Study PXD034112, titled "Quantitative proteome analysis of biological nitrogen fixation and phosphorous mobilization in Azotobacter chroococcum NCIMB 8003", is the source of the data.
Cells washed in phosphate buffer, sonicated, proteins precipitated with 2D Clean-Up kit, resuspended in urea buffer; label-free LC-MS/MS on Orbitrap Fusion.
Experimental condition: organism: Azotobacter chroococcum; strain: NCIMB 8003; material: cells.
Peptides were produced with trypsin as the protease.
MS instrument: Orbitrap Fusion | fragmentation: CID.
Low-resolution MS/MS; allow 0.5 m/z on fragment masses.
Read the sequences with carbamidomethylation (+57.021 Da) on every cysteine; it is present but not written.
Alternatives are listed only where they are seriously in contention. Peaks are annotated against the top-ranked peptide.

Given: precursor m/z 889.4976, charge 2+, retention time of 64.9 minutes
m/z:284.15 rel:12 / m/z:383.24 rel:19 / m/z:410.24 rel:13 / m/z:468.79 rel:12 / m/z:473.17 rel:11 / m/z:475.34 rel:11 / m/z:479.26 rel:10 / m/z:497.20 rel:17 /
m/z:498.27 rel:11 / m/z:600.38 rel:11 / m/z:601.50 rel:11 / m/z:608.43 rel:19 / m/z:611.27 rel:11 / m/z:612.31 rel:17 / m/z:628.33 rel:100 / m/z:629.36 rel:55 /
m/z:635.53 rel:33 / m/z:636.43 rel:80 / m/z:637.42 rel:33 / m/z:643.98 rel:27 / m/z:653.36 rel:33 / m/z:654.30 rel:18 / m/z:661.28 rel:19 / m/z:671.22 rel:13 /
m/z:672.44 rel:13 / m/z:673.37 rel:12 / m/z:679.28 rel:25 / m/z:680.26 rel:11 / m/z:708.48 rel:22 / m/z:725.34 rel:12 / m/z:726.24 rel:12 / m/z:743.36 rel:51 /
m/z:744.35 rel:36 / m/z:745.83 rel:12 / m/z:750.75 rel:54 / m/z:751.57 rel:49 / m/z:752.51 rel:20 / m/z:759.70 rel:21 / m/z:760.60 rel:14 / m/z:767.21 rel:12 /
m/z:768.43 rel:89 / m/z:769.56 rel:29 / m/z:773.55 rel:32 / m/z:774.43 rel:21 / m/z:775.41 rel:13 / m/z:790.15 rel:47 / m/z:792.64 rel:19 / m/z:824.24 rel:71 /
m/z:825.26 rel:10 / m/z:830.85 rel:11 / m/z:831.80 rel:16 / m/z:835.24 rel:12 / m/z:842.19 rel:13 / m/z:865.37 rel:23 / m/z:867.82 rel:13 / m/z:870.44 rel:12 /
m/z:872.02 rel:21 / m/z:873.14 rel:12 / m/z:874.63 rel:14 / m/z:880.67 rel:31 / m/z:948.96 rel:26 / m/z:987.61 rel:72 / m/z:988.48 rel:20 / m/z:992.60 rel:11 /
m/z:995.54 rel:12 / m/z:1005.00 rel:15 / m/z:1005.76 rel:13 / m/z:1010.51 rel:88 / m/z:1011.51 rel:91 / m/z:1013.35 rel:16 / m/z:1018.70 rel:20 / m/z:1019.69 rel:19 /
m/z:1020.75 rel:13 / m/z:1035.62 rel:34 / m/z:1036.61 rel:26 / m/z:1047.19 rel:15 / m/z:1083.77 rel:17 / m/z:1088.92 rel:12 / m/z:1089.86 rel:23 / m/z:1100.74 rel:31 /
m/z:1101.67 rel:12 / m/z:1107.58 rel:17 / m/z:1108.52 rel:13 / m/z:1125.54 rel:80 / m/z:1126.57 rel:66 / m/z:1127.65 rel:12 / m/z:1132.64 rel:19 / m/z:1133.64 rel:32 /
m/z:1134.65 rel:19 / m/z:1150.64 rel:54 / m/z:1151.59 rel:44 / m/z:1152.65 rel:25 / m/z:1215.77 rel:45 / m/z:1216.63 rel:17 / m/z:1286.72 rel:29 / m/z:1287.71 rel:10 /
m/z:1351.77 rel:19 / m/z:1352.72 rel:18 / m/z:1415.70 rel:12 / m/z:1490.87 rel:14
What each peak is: 628.33 y(6) | 743.36 y(7) +D | 1010.51 y(10) +PAV | 1125.54 y(11) +D | 1351.77 y(13) +LI | 653.36 b(6) | 768.43 b(7) +D | 1035.62 b(10) +PAV | 1150.64 b(11) +D | 611.27 y(6)-NH3 | 725.34 y(7)-H2O | 410.24 b(4)-NH3 | 636.43 b(6)-NH3 | 1132.64 b(11)-H2O | 1133.64 b(11)-NH3 | 880.67 precursor-H2O²⁺ | 629.36 y(6) isotope | 637.42 b(6)-NH3 isotope | 654.30 b(6) isotope | 769.56 b(7) isotope | 1036.61 b(10) isotope | 1126.57 y(11) isotope | 1134.65 b(11)-NH3 isotope | 1151.59 b(11) isotope | 1352.72 y(13) isotope
Shortlist:
  QKAVLIDPAVDPAQAEL (confident, 99%)
PTMs: none; Theoretical neutral mass: 1776.9622 Da; Error: +10.4 ppm; Bonds covered: 5 of 16; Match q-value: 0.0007